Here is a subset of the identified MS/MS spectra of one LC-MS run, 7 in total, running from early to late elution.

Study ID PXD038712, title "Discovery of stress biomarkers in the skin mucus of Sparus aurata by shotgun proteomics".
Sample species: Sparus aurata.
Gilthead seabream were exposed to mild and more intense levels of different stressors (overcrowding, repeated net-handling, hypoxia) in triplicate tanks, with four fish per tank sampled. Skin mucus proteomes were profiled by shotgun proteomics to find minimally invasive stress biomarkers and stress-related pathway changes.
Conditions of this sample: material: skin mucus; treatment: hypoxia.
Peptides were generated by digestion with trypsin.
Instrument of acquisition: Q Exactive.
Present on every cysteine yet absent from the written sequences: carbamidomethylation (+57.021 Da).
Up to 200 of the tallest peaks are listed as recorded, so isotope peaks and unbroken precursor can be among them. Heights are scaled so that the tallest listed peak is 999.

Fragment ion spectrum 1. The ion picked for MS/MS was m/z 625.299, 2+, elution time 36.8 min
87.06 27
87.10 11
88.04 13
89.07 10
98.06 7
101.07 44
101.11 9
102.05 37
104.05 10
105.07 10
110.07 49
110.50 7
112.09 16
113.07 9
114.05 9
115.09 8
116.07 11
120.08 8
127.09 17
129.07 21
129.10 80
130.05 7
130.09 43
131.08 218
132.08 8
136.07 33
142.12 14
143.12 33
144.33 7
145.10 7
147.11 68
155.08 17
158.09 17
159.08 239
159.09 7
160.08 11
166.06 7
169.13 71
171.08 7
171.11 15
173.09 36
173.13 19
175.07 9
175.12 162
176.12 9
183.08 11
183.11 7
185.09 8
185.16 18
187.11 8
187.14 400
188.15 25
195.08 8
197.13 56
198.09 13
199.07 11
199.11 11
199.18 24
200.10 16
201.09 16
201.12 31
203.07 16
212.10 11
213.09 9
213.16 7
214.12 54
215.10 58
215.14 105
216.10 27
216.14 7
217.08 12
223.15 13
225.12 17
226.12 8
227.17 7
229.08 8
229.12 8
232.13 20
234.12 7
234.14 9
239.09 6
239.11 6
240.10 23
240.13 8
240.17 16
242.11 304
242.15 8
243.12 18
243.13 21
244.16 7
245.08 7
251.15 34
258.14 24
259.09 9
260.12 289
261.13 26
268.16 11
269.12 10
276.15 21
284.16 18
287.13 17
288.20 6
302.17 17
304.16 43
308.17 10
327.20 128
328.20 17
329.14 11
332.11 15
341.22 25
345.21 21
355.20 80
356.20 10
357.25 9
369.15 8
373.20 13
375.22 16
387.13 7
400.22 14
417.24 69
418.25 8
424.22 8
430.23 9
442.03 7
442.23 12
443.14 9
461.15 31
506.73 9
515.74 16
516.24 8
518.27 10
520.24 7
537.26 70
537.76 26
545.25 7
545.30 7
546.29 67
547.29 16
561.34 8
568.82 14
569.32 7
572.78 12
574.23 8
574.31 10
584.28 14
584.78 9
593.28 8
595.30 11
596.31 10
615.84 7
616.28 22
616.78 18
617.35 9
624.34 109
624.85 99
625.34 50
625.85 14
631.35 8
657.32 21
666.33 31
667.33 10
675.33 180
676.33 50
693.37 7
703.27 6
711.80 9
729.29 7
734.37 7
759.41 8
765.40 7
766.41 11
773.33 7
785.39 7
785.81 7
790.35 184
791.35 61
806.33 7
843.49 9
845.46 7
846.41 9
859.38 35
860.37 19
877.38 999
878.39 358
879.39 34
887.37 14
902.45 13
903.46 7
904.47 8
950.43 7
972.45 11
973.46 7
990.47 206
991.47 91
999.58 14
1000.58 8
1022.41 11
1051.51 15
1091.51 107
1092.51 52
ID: SATISDEEIER
Reliability: 0.99
Formula: C50H84N14O23 | Calculated mass: 1248.5834 Da | Share of listed intensity explained: 70% | Bonds covered: 9 of 10 | Residues whose order the peaks leave open: S1-A2
Annotation: 88.04 imm D, 102.05 imm E, 112.09 imm R-NH3, 131.08 a2+, 132.08 a2+ iso1, 145.10 AT-CO internal, 155.08 AT-H2O internal, 158.09 y1-NH3+, 159.08 b2+, 160.08 b2+ iso1, 173.09 AT internal, 173.13 IS-CO internal, 175.07 SD-CO internal, 175.12 y1+, 176.12 y1+ iso1, 183.11 IS-H2O internal, 187.14 TI-CO internal, 188.15 TI-CO internal iso1, 197.13 TI-H2O internal, 201.12 IS internal, 203.07 SD internal, 215.14 TI internal, 216.14 TI internal iso1, 217.08 DE-CO internal, 225.12 EI-H2O internal, 232.13 a3+, 242.11 b3-H2O+, 243.12 b3-H2O+ iso1, 243.13 EI internal, 245.08 DE internal, 259.09 EE internal, 260.12 b3+, 261.13 b3+ iso1, 284.16 TIS-H2O internal, 287.13 y2-NH3+, 302.17 TIS internal, 304.16 y2+, 332.11 SDE internal, 345.21 a4+, 355.20 b4-H2O+, 356.20 b4-H2O+ iso1, 373.20 b4+, 400.22 y3-NH3+, 417.24 y3+, 418.25 y3+ iso1, 442.23 b5-H2O+, 461.15 SDEE internal, 537.26 y9-H2O++, 537.76 y9-H2O++ iso1, 546.29 y4+, 547.29 y4+ iso1, 572.78 y10-H2O++, 657.32 y5-H2O+, 675.33 y5+, 676.33 y5+ iso1, 773.33 y6-NH3+, 790.35 y6+, 791.35 y6+ iso1, 859.38 y7-H2O+, 860.37 y7-H2O+ iso1, 877.38 y7+, 878.39 y7+ iso1, 879.39 y7+ iso2, 972.45 y8-H2O+, 973.46 y8-H2O+ iso1, 990.47 y8+, 991.47 y8+ iso1, 1091.51 y9+, 1092.51 y9+ iso1

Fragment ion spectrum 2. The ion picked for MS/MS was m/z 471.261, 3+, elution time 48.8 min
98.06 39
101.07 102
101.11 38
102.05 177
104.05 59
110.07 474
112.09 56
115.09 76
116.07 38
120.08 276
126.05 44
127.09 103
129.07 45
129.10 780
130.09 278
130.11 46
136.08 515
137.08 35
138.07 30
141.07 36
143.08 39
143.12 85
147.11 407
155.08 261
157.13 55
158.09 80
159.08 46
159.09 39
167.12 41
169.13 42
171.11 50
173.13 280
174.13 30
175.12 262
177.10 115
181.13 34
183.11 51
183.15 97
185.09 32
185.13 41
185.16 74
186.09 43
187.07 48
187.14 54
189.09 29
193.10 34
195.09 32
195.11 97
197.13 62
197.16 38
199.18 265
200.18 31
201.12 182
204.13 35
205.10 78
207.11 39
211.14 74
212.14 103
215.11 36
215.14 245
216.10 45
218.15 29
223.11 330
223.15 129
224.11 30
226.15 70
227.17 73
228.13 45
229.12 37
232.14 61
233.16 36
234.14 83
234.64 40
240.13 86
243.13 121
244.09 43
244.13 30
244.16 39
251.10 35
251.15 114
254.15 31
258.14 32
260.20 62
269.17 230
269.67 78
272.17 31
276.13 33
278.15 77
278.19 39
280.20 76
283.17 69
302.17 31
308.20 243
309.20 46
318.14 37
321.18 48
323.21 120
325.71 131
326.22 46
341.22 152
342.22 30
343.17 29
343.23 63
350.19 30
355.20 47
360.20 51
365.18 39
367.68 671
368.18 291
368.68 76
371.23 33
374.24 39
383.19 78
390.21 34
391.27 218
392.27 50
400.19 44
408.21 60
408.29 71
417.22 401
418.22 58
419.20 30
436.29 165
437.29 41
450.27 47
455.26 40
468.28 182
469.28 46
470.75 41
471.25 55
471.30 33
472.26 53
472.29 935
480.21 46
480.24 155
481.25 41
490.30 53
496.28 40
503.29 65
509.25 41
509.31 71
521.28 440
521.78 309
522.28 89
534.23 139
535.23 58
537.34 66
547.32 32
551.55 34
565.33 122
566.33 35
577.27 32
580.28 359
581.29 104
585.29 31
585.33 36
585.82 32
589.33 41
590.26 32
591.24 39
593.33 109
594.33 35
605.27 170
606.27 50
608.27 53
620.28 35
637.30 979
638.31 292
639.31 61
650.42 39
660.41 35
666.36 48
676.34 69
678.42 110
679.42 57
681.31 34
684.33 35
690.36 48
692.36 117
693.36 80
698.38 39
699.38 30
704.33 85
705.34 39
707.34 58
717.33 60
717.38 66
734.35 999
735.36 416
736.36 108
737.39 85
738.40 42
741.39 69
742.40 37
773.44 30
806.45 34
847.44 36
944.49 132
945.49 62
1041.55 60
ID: LEKPPLPGYGQGR
Reliability: 0.99
Formula: C64H102N18O18 | Calculated mass: 1410.7619 Da | Share of listed intensity explained: 44% | Bonds covered: 11 of 12 | Residues whose order the peaks leave open: L1-E2
Annotation: 101.07 imm Q, 101.11 imm K, 102.05 imm E, 112.09 imm R-NH3, 136.08 imm Y, 137.08 imm Y iso1, 158.09 y1-NH3+, 175.12 y1+, 215.11 y2-NH3+, 215.14 a2+, 232.14 y2+, 243.13 b2+, 283.17 b5++, 308.20 PPL internal, 309.20 PPL internal iso1, 318.14 PGY internal, 323.21 KPP internal, 343.17 y3-NH3+, 343.23 a3+, 355.20 EKP internal, 360.20 y3+, 367.68 y7++, 368.18 y7++ iso1, 368.68 y7++ iso2, 371.23 b3+, 400.19 y4-NH3+, 417.22 y4+, 418.22 y4+ iso1, 436.29 KPPL internal, 437.29 KPPL internal iso1, 450.27 b4-H2O+, 468.28 b4+, 469.28 b4+ iso1, 521.28 y10++, 521.78 y10++ iso1, 522.28 y10++ iso2, 537.34 a5+, 547.32 b5-H2O+, 565.33 b5+, 566.33 b5+ iso1, 580.28 y5+, 581.29 y5+ iso1, 585.33 y11++, 585.82 y11++ iso1, 620.28 y6-NH3+, 637.30 y6+, 638.31 y6+ iso1, 639.31 y6+ iso2, 650.42 a6+, 660.41 b6-H2O+, 678.42 b6+, 679.42 b6+ iso1, 717.33 y7-NH3+, 734.35 y7+, 735.36 y7+ iso1, 736.36 y7+ iso2, 847.44 y8+, 944.49 y9+, 945.49 y9+ iso1, 1041.55 y10+

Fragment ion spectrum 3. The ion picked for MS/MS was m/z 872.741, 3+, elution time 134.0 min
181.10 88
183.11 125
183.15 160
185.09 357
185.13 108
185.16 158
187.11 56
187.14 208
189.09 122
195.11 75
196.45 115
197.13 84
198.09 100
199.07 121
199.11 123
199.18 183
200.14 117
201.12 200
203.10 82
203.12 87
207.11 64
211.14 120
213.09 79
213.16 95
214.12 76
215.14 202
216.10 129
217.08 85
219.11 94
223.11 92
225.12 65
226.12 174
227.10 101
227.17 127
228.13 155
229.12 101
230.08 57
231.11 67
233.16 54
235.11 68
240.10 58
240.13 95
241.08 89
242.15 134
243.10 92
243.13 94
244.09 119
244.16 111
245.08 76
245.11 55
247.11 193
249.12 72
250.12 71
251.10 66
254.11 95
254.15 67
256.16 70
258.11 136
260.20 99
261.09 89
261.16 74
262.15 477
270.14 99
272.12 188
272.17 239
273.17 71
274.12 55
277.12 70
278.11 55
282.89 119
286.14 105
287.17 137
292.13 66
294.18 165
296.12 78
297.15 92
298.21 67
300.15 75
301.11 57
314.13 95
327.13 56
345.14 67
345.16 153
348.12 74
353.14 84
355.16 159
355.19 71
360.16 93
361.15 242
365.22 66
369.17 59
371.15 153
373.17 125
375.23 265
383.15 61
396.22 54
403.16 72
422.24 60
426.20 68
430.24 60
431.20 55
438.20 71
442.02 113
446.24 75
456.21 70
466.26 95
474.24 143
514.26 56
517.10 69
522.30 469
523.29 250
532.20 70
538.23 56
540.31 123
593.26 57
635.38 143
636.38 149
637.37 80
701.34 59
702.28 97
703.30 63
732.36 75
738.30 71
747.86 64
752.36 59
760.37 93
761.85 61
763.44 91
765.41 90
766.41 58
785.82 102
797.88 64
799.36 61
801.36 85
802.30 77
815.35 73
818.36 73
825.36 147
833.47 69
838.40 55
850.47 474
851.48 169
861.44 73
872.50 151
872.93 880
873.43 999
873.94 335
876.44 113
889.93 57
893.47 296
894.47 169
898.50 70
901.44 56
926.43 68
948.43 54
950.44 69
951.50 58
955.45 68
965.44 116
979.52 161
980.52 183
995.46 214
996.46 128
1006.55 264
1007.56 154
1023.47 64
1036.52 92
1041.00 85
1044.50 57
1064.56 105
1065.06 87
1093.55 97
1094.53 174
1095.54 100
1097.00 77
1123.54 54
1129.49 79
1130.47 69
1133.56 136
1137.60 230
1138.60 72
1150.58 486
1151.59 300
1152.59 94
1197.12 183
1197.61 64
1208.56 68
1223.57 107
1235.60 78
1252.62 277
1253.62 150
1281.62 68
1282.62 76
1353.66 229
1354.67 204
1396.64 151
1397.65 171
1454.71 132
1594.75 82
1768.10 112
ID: M(ox)VNISEQFGPTDMGNESQIFISR
Reliability: 0.99
Formula: C111H174N30O39S2 | Calculated mass: 2615.1996 Da | Share of listed intensity explained: 24% | Bonds covered: 17 of 22 | Residues whose order the peaks leave open: M1-V2, S5-Q7, P10-T11, S22-R23
Annotation: 183.11 b2-CH4SO+, 219.11 a2+, 247.11 b2+, 262.15 y2+, 296.12 PTD-H2O internal, 297.15 b3-CH4SO+, 301.11 GNE internal, 314.13 PTD internal, 327.13 SEQ-H2O internal, 345.14 SEQ internal, 348.12 TDM internal, 361.15 b3+, 371.15 GPTD internal, 375.23 y3+, 446.24 a4+, 474.24 b4+, 522.30 y4+, 635.38 y5+, 763.44 y6+, 797.88 y14++, 818.36 b7+, 850.47 y7+, 851.48 y7+ iso1, 901.44 b8-CH4SO+, 965.44 b8+, 979.52 y8+, 980.52 y8+ iso1, 1093.55 y9+, 1133.56 y10-NH3+, 1150.58 y10+, 1151.59 y10+ iso1, 1152.59 y10+ iso2, 1281.62 y11+, 1282.62 y11+ iso1, 1396.64 y12+, 1397.65 y12+ iso1, 1594.75 y14+

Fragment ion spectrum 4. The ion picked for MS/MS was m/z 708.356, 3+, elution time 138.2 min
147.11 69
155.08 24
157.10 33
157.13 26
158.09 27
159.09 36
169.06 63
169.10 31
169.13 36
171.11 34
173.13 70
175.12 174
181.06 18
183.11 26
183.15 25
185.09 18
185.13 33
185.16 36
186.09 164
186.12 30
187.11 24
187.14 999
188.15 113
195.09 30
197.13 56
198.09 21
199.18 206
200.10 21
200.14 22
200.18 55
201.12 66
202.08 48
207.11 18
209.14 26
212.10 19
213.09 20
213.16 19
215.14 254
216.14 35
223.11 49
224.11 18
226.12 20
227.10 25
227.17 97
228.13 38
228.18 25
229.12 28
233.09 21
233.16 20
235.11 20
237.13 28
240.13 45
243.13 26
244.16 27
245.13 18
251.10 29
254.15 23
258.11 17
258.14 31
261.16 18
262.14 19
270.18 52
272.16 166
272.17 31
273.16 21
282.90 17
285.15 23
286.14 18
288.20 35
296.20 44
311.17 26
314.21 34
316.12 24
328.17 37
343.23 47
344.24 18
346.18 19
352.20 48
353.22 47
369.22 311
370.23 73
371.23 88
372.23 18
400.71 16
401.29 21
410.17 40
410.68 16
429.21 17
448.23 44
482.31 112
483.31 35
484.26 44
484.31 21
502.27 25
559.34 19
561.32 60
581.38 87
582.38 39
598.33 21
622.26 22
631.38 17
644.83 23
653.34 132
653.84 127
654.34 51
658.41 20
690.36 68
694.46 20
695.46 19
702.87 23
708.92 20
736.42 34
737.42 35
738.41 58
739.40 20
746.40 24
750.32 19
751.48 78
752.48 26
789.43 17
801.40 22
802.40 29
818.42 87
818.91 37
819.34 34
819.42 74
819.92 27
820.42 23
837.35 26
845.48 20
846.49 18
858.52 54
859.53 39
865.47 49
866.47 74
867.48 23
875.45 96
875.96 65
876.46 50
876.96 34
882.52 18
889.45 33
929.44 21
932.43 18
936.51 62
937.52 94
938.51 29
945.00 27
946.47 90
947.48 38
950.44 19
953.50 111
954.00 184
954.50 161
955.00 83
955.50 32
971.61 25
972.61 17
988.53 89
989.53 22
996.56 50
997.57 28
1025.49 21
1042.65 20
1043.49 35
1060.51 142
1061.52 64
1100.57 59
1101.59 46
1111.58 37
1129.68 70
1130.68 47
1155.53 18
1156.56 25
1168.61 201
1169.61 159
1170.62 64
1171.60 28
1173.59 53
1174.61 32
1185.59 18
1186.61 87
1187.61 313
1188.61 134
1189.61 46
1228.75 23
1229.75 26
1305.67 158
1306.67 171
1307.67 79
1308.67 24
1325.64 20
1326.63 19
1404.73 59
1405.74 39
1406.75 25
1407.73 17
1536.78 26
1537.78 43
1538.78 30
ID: LCGSGFQSIINGAQEICLR
Reliability: 0.90
Formula: C89H147N27O29S2 | Calculated mass: 2122.0299 Da | Share of listed intensity explained: 11% | Bonds covered: 13 of 18 | Residues whose order the peaks leave open: L1-F6
Annotation: 158.09 y1-NH3+, 175.12 y1+, 288.20 y2+, 400.71 y6-H2O++, 448.23 y3+, 561.32 y4+, 622.26 b6+, 690.36 y5+, 750.32 b7+, 818.42 y6+, 819.34 b8-H2O+, 819.42 y6+ iso1, 820.42 y6+ iso2, 837.35 b8+, 889.45 y7+, 929.44 y8-NH3+, 932.43 b9-H2O+, 946.47 y8+, 947.48 y8+ iso1, 950.44 b9+, 1043.49 y9-NH3+, 1060.51 y9+, 1061.52 y9+ iso1, 1173.59 y10+, 1174.61 y10+ iso1
Likely interfering peptide: TIGVLTMVHGDNMGLVLPPR (3+), giving 215.14 b2+, 272.16 b3+, 272.17 y2+, 369.22 y3+, 371.23 b4+, 482.31 y4+, 484.31 b5+, 581.38 y5+, 694.46 y6+, 751.48 y7+, 882.52 y8+, 996.56 y9+, 1111.58 y10+, 1168.61 y11+, 1305.67 y12+, 1404.73 y13+

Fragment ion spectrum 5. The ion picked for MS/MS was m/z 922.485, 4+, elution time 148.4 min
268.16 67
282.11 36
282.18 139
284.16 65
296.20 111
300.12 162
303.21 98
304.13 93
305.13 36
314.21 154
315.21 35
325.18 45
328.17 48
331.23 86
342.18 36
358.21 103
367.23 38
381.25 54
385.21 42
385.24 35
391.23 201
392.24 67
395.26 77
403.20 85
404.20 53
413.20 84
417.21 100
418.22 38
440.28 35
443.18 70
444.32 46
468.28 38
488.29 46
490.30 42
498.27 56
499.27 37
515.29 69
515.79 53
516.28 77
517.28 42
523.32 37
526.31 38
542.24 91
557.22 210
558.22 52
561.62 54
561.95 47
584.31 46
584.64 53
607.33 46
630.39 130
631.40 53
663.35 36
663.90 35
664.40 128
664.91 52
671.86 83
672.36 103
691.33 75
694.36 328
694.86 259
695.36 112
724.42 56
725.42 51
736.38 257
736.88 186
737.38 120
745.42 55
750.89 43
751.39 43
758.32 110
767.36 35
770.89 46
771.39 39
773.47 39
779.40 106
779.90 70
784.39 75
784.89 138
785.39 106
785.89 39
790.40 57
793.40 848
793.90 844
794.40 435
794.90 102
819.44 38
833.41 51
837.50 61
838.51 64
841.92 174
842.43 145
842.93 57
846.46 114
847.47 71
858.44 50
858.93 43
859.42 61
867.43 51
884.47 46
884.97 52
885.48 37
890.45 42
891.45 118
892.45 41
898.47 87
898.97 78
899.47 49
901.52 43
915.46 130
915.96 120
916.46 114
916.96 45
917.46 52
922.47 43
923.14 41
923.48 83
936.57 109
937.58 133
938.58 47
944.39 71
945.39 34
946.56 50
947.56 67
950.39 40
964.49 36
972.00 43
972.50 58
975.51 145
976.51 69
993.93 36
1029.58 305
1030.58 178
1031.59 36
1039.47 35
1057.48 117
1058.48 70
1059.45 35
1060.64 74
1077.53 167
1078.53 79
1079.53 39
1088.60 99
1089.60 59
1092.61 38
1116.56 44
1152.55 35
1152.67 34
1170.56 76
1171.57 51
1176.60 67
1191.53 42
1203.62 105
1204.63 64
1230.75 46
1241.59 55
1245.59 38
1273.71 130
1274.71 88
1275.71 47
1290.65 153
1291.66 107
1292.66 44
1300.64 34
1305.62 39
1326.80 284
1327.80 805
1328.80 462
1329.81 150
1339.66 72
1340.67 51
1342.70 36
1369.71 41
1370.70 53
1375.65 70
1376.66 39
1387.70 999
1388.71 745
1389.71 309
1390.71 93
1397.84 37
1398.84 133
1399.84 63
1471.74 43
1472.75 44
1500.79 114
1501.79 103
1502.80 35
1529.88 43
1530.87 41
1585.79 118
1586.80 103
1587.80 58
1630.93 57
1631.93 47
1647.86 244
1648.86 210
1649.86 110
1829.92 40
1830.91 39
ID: LMPIAIQLHQQPSEENPIFLPSDLETDWLLAK
Reliability: 0.90
Formula: C169H264N40O50S | Calculated mass: 3685.9066 Da | Share of listed intensity explained: 36% | Bonds covered: 17 of 31 | Residues whose order the peaks leave open: L1-P3, I4-A5, I6-Q11, P12-E15, P17-I18, L30-K32
Annotation: 282.11 PSD-H2O internal, 282.18 PIA internal, 300.12 PSD internal, 314.21 y3-NH3+, 315.21 y3-NH3+ iso1, 325.18 NPI internal, 331.23 y3+, 342.18 b3+, 358.21 PIF internal, 395.26 PIAI internal, 413.20 LPSD internal, 443.18 PSEE internal, 444.32 y4+, 523.32 PIAIQ internal, 526.31 b5+, 542.24 PSDLE internal, 557.22 PSEEN internal, 558.22 PSEEN internal iso1, 630.39 y5+, 631.40 y5+ iso1, 694.36 y12++, 694.86 y12++ iso1, 695.36 y12++ iso2, 745.42 y6+, 750.89 y13++, 751.39 y13++ iso1, 846.46 y7+, 847.47 y7+ iso1, 858.44 b15++, 915.46 b16++, 915.96 b16++ iso1, 916.46 b16++ iso2, 916.96 b16++ iso3, 975.51 y8+, 976.51 y8+ iso1, 1088.60 y9+, 1089.60 y9+ iso1, 1203.62 y10+, 1204.63 y10+ iso1, 1273.71 b11+, 1274.71 b11+ iso1, 1275.71 b11+ iso2, 1290.65 y11+, 1291.66 y11+ iso1, 1292.66 y11+ iso2, 1387.70 y12+, 1388.71 y12+ iso1, 1389.71 y12+ iso2, 1390.71 y12+ iso3, 1471.74 b26++, 1500.79 y13+, 1501.79 y13+ iso1, 1502.80 y13+ iso2, 1647.86 y14+, 1648.86 y14+ iso1, 1649.86 y14+ iso2, 1829.92 b16+, 1830.91 b16+ iso1

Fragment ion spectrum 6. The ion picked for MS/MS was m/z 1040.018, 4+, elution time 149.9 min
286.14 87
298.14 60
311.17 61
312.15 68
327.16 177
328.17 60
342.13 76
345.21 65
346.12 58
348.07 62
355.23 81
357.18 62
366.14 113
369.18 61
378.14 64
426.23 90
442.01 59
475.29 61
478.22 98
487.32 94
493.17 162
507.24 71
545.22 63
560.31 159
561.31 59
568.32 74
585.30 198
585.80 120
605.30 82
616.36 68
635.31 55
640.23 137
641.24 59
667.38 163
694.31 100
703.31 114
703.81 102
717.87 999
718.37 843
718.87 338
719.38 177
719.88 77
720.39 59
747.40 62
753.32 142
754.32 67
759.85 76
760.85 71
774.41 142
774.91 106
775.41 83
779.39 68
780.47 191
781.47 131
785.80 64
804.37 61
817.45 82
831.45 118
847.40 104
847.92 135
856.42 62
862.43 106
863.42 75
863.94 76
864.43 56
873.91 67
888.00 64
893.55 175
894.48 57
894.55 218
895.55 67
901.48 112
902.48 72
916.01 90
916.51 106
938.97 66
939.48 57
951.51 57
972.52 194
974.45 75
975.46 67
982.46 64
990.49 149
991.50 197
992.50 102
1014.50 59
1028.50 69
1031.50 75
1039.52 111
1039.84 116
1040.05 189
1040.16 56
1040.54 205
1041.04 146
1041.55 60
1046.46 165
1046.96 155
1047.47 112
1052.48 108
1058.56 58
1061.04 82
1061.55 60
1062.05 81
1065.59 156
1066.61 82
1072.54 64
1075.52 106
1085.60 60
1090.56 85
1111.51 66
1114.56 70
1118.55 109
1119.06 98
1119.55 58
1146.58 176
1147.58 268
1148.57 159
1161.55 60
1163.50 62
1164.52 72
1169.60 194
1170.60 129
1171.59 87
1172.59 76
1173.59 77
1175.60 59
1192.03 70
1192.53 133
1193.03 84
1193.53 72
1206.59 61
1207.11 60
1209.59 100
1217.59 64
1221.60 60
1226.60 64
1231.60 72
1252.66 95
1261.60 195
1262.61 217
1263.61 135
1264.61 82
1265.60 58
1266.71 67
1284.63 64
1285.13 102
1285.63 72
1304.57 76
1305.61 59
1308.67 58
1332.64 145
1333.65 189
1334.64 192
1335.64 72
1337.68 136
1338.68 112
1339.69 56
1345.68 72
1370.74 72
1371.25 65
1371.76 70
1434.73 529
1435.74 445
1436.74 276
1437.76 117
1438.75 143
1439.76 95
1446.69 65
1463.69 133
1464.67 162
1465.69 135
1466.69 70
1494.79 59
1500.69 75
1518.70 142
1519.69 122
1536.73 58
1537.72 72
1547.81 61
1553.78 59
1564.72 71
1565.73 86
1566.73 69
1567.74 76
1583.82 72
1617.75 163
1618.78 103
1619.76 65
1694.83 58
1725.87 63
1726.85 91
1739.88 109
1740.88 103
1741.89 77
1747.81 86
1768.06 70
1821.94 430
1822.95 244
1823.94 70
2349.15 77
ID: QREQEARDPVIGQLQQMIDGFQSSSDQLANNITANVR
Reliability: 0.90
Formula: C172H282N56O62S | Calculated mass: 4156.0356 Da | Share of listed intensity explained: 9% | Bonds covered: 11 of 36 | Residues whose order the peaks leave open: Q1-D8, P9-V10, I11-Q16, G20-Q22, S23-Q27, N30-I32, T33-R37
Annotation: 507.24 b8++, 560.31 y5+, 561.31 y5+ iso1, 605.30 b10++, 901.48 y8+, 902.48 y8+ iso1, 938.97 b16++, 939.48 b16++ iso1, 972.52 y9+, 1061.04 b18++, 1061.55 b18++ iso1, 1062.05 b18++ iso2, 1075.52 y20++, 1085.60 y10+, 1118.55 b19++, 1119.06 b19++ iso1, 1119.55 b19++ iso2, 1209.59 b10+, 1284.63 b22++, 1285.13 b22++ iso1, 1285.63 b22++ iso2, 1463.69 b26-H2O++, 1536.73 b27++, 1619.76 b29-H2O++

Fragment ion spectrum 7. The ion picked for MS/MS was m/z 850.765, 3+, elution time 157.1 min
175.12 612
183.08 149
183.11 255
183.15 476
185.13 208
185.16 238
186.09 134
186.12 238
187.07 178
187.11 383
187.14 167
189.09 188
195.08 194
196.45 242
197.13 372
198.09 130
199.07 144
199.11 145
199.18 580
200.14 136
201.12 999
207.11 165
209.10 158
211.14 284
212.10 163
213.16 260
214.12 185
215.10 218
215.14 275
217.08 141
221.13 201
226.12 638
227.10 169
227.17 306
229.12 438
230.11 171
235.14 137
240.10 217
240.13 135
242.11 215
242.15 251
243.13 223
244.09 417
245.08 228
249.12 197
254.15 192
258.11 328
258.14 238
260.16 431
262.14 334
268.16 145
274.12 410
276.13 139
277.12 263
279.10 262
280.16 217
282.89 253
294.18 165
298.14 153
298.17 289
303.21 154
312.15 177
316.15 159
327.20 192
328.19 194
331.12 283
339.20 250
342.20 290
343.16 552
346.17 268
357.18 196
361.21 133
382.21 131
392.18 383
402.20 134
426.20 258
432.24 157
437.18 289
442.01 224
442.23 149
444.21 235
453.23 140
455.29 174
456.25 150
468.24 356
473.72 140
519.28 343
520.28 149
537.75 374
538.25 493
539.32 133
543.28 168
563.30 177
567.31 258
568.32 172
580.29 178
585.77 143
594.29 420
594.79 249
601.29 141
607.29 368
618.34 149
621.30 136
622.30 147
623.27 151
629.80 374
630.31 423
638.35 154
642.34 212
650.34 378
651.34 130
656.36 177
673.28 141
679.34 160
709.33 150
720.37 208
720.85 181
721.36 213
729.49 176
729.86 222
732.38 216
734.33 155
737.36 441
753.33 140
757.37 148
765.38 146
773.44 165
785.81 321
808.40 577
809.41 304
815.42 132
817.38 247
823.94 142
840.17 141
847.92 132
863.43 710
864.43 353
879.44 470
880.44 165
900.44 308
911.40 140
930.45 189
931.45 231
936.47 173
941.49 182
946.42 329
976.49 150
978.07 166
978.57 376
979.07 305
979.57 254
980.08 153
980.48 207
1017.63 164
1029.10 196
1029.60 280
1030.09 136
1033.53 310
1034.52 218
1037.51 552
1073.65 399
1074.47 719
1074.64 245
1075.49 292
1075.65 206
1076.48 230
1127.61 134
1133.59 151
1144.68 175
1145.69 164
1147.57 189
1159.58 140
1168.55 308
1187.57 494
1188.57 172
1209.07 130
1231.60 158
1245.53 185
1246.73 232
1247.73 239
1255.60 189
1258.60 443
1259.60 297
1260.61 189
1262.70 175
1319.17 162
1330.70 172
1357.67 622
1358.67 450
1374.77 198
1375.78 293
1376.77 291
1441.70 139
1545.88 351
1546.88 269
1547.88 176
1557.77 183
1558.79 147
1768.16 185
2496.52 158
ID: ADERPTFEQLAVTVQDVLYDLQ
Reliability: 0.90
Formula: C113H176N28O39 | Calculated mass: 2549.2649 Da | Share of listed intensity explained: 21% | Bonds covered: 11 of 21 | Residues whose order the peaks leave open: A1-D2, E3-F7, Q15-L18, Y19-D20, L21-Q22
Annotation: 187.07 b2+, 242.15 y2-H2O+, 243.13 y2-NH3+, 260.16 y2+, 276.13 b5-H2O++, 357.18 y3-H2O+, 473.72 b8++, 537.75 b9++, 538.25 y4+, 585.77 b10-NH3++, 594.29 b10++, 594.79 b10++ iso1, 621.30 b11-NH3++, 629.80 b11++, 630.31 b11++ iso1, 679.34 b12++, 720.85 b13-H2O++, 721.36 b13-NH3++, 729.86 b13++, 732.38 y6-H2O+, 817.38 b7+, 946.42 b8+, 1074.47 b9+, 1075.49 b9+ iso1, 1076.48 b9+ iso2, 1187.57 b10+, 1188.57 b10+ iso1, 1231.60 y21-NH3++, 1258.60 b11+, 1259.60 b11+ iso1, 1260.61 b11+ iso2, 1357.67 b12+, 1358.67 b12+ iso1, 1441.70 b13-NH3+, 1557.77 b14+, 1558.79 b14+ iso1
Likely interfering peptide: SENVQDLLLLDVTPLSLGIETAGGVMTVLIKR (4+), giving 175.12 y1+, 217.08 b2+, 303.21 y2+, 331.12 b3+, 673.28 b6+, 729.49 y6+, 1073.65 y10+, 1144.68 y11+, 1374.77 y13+